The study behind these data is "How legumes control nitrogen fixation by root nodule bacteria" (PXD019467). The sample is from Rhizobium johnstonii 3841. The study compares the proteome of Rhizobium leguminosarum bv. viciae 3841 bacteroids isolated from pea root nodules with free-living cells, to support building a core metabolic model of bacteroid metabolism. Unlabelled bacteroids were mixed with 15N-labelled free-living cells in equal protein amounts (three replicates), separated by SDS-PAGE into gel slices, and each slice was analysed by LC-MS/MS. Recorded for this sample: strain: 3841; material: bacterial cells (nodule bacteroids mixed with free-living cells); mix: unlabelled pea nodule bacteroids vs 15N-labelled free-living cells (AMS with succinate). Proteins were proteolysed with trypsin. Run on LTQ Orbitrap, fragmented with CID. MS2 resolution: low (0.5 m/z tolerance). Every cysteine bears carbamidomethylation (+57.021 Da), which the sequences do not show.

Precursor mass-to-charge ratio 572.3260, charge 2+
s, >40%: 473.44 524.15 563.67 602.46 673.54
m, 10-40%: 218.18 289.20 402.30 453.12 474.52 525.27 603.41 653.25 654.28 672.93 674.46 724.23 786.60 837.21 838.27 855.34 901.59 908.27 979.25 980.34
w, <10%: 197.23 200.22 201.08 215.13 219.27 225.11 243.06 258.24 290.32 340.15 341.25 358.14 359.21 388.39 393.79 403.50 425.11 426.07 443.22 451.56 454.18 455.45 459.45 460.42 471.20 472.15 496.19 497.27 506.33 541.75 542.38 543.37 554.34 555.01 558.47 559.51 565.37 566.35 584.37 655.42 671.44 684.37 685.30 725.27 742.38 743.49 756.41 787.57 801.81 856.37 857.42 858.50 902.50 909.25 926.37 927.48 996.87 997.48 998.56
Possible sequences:
* ELDLAEALAAK, probability 90%
Backbone bonds with an ion: 9 of 10; Source protein: Nitrogenase iron protein (nifH, Q1M7Z2); Organism: Rhizobium johnstonii; Precursor neutral mass: 1142.637 Da; Stretches of unproven order: E1-L2
Peak annotations:
- y2-H2O, 200.22
- a2, 215.13
- y2, 218.18
- b2-H2O, 225.11
- b2, 243.06
- y3, 289.20
- b3-H2O, 340.15
- b3, 358.14
- b3 13C, 359.21
- y4, 402.30
- y4 13C, 403.50
- b4-H2O, 453.12
- b4-H2O 13C, 454.18
- b4, 471.20
- b4 13C, 472.15
- y5, 473.44
- y5 13C, 474.52
- b5, 542.38
- b5 13C, 543.37
- p-H2O++, 563.67
- y6, 602.46
- y6 13C, 603.41
- b6-H2O, 653.25
- b6-H2O 13C, 654.28
- b6, 671.44
- y7, 673.54
- y7 13C, 674.46
- b7, 742.38
- b7 13C, 743.49
- y8, 786.60
- y8 13C, 787.57
- b8, 855.34
- b8 13C, 856.37
- y9, 901.59
- y9 13C, 902.50
- b9, 926.37
- b9 13C, 927.48
- b10, 997.48
- b10 13C, 998.56